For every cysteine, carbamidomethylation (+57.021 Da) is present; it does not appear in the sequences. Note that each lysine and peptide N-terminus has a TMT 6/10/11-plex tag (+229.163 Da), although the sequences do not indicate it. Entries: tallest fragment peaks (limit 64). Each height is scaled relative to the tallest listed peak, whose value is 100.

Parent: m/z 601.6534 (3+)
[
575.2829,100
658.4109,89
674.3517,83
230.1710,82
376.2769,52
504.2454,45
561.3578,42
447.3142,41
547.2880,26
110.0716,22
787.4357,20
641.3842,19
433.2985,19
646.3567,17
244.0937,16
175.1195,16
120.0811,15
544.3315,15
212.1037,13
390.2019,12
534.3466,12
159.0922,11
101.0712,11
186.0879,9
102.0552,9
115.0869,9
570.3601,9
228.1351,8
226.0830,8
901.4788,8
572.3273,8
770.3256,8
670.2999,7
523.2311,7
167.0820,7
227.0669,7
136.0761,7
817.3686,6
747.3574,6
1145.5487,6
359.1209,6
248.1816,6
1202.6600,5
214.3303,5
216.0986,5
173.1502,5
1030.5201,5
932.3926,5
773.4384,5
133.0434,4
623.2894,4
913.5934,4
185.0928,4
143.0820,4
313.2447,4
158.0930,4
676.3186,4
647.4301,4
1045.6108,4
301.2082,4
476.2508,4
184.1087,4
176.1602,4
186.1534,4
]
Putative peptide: CNAVINEDPNAK
Reliability: 99%
Modified residues: only the fixed ones | Precursor error: -0.8 ppm | Bond coverage: 11 of 11 | Observed mass: 1801.938 Da
Ions assigned:
- b3, 575.2829
- y4, 658.4109
- b4, 674.3517
- intact tag, 230.1710
- y1, 376.2769
- b2, 504.2454
- y3, 561.3578
- y2, 447.3142
- a3, 547.2880
- b5, 787.4357
- y4-NH3, 641.3842
- a4, 646.3567
- internal NE, 244.0937
- y3-NH3, 544.3315
- internal PN, 212.1037
- b1, 390.2019
- internal NA, 186.0879
- imm E, 102.0552
- internal IN, 228.1351
- internal NE-H2O, 226.0830
- b6, 901.4788
- b8, 1145.5487
- internal NED, 359.1209
- internal NE-CO, 216.0986
- b7, 1030.5201
- y5, 773.4384
- imm C(cam), 133.0434
- internal NA-CO, 158.0930
- a2, 476.2508
- internal PN-CO, 184.1087

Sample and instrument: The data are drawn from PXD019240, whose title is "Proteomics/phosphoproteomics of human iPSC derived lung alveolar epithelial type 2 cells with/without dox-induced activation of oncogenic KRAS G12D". The sample under study is from Homo sapiens. Recorded for this sample: strain: iPSC line with NKX2-1 GFP and SFTPC tdTomato reporters; material: iPSC-derived alveolar epithelial type 2 cells; genotype: doxycycline-inducible KRAS G12D in AAVS1; extract: whole proteome; tmt mix: doxycycline vs vehicle. Proteolysis was carried out with trypsin. The experiment used Q Exactive HF-X as its mass spectrometer. The software merged each recognised isotope cluster into one peak at charge 1.